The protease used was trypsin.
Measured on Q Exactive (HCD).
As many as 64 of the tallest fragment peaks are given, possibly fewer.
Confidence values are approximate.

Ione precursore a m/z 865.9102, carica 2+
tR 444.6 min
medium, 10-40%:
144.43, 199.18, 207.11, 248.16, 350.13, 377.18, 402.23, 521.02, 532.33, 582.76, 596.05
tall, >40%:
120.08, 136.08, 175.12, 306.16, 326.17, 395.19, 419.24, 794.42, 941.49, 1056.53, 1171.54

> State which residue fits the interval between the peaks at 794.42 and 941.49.
Here the gap is 147.07, a match for phenylalanine (F) with its residue mass of 147.07.

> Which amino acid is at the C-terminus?
Arginine [R].

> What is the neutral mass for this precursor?
Taking the proton mass 1.00728 off the m/z and then multiplying by 2 gives 1729.806 Da.

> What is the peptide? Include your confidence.
[-17.0265]-QITSFDDFFDLIMR
Reliability: confident, 99%

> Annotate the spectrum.
120.08 imm F | 175.12 y1+ | 794.42 y6+ | 1056.53 y8+ | 326.17 b3+ | 306.16 y2+ | 941.49 y7+ | 1171.54 y9+ | 395.19 b4-H2O+ | 419.24 y3+ | 207.11 b2-H2O+ | 532.33 y4+